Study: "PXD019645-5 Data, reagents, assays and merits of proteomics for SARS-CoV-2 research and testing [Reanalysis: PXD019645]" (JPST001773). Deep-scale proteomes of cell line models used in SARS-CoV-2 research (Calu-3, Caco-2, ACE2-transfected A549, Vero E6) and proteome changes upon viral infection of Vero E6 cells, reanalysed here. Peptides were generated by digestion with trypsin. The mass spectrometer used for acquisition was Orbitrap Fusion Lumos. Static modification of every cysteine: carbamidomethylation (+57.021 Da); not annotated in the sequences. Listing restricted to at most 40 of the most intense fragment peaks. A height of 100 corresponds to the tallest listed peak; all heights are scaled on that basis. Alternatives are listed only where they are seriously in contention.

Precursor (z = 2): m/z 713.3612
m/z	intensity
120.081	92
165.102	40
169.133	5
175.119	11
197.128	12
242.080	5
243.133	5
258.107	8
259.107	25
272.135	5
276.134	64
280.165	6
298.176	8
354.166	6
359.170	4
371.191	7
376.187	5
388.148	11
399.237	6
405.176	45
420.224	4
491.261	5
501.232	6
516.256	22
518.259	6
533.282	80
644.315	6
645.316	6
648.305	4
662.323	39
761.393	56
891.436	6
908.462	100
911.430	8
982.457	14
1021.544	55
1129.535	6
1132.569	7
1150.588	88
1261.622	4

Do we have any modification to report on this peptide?
No, none to report.

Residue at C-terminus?
R (arginine).

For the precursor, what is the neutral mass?
Computed: 1424.708 Da. Method: (m/z − 1.00728) × 2.

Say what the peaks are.
120.081 imm(F) | 175.119 y1 | 243.133 int EL | 258.107 int QE | 259.107 b2-NH3 | 272.135 y2-NH3 | 276.134 b2 | 359.170 int PFN | 371.191 int QEL | 376.187 int FVE | 388.148 b3-NH3 | 405.176 b3 | 501.232 b4-NH3 | 516.256 y4-NH3 | 518.259 b4 | 533.282 y4 | 644.315 y5-H2O | 648.305 b5-NH3 | 662.323 y5 | 761.393 y6 | 891.436 y7-NH3 | 908.462 y7 | 1021.544 y8 | 1132.569 y9-H2O | 1150.588 y9 | 1261.622 y10-NH3

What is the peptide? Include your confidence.
1. FQELFVEPFNR - 0.99

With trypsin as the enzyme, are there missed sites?
No site was missed.

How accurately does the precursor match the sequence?
Error in ppm: -0.7 (calculated m/z 713.3617).

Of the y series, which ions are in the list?
y1, y4, y5, y6, y7, y8 and y9.

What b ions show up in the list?
b2, b3 and b4.